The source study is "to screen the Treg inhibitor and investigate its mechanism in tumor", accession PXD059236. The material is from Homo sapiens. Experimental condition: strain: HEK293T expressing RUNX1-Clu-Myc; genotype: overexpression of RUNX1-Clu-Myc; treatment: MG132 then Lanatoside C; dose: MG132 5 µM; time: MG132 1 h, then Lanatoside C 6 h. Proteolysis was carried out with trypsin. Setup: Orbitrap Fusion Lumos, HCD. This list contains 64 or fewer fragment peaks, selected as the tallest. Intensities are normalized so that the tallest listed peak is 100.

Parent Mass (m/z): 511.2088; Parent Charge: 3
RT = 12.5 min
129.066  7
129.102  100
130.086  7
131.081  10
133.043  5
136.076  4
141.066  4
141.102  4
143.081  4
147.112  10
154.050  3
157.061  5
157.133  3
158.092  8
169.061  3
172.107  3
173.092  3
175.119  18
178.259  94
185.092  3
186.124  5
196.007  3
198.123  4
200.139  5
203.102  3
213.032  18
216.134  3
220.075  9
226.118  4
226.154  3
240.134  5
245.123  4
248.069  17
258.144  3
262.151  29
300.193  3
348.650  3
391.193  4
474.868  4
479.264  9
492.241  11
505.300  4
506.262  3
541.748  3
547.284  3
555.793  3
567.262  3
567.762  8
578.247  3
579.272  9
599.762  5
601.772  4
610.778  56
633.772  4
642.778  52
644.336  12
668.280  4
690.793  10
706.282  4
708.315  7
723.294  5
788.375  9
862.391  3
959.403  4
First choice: SC(cam)SDRAM(ox)ESTESR
How sure: very strong, 99%
Close rivals: none
Mods: carbamidomethylation on C2 and oxidation on M7; Formula: C55H94N20O27S2; Calculated mass: 1530.6039 Da; Share of listed intensity explained: 36%; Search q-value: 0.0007; Protein match: Double-stranded RNA-specific adenosine deaminase (ADAR, P55265); Residues: 975-987; Species: Homo sapiens; Residues whose order the peaks leave open: S1-C2, S3-D4, R5-M7
Identified fragments:
imm C(cam): 133.043
y1-NH3: 158.092
y1: 175.119
a2: 220.075
y2-NH3: 245.123
b2: 248.069
y2: 262.151
y3: 391.193
y4: 492.241
y9++: 541.748
y5: 579.272
y11-CH4SO++: 610.778
y11-H2O++: 633.772
y11++: 642.778
y6: 708.315
y8-CH4SO: 862.391